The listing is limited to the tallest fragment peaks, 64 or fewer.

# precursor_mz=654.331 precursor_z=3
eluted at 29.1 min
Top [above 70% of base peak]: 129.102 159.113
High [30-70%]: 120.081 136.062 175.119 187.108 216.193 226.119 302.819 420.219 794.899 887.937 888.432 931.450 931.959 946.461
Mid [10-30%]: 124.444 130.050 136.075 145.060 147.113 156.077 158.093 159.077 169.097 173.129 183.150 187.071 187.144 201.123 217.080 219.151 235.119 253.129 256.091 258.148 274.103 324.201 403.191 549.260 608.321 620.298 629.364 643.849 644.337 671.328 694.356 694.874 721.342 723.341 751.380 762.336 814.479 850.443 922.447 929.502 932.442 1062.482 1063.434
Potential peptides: {"VSGESNTALRGPATAESSAR": 0.90}
Theoretical neutral mass: 1959.9610 Da; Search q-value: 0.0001; Neutral mass: 1959.971 Da; Order not fixed by the main ion series: G3-E4, L9-R10, G11-A13, S17-A19
Fragment annotation: 159.11 a_2 | 888.43 y_18++ isotope | 931.96 y_19++ isotope | 175.12 y_1 | 887.94 y_18++ | 420.22 y_4 | 931.45 y_19++ | 794.90 y_16++ | 187.11 b_2 | 946.46 y_10 | 226.12 b_3-H2O | 721.34 y_7 | 159.08 int SA | 274.10 int SGE | 751.38 y_15++ | 169.10 b_2-H2O | 187.07 int GE | 620.30 y_6 | 158.09 y_1-NH3 | 145.06 int SG | 643.85 y_13++ | 922.45 y_19-H2O++ | 608.32 y_12++ | 549.26 y_5 | 694.36 y_14++ | 256.09 int SGE-H2O | 403.19 y_4-NH3 | 217.08 int ES

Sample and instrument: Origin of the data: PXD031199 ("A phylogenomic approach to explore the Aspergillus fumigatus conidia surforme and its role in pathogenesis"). Conditions of this sample: material: conidial surface peptides (trypsin shaving); medium: potato dextrose agar. Cleavage enzyme: trypsin. Spectra were acquired on Q Exactive HF.